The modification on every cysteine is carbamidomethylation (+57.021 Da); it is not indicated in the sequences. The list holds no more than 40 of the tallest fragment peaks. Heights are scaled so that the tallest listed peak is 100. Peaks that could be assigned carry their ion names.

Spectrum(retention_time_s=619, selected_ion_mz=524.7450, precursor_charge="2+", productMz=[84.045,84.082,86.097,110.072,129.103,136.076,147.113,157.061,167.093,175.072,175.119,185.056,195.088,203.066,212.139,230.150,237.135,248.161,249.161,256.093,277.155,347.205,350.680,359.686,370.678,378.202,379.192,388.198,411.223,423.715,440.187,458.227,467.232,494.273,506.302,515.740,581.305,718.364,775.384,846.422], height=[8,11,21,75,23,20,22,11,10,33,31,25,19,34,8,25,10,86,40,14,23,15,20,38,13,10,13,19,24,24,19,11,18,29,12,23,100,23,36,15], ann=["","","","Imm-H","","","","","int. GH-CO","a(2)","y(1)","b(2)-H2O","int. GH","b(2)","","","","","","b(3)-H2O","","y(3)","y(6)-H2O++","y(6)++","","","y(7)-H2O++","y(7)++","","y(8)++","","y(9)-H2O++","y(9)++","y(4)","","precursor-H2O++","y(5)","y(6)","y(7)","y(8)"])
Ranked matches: {"DSAGHSFATR": 0.99}
Modified residues: none
Chemical formula: C43H65N15O16
Theoretical neutral mass: 1047.4734 Da
Mass error: +2.0 ppm
Share of listed intensity explained: 62%
Backbone bonds with an ion: 8 of 9
Observed mass: 1047.475 Da
Order taken from the database: A8-T9

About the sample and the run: Digestion: trypsin. Fragmentation = HCD.